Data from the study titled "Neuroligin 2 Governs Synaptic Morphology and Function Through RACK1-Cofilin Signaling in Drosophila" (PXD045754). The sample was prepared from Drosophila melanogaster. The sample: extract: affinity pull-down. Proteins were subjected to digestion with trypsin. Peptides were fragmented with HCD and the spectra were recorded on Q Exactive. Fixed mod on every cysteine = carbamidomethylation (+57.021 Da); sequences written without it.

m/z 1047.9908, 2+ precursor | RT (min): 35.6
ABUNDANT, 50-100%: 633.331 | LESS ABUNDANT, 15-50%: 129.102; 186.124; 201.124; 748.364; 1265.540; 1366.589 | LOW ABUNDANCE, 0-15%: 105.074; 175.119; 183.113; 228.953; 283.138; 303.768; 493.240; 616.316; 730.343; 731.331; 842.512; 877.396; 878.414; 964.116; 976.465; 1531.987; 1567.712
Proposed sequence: EVGKDSLTCEVEN(+0.98)GGSLGSR - very likely, 90%
Modified residues: deamidation on N13 | Theoretical neutral mass: 2093.9535 Da | Precursor error: +6.5 ppm | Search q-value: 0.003 | Protein's organism: Drosophila melanogaster | Observed mass: 2093.967 Da
What each peak is: y1 175.119; y7 633.331; y8 748.364; y9 877.396; y10 976.465; y12 1265.540; y13 1366.589; y8-H2O 730.343; y8-NH3 731.331; a2 201.124; int GK 186.124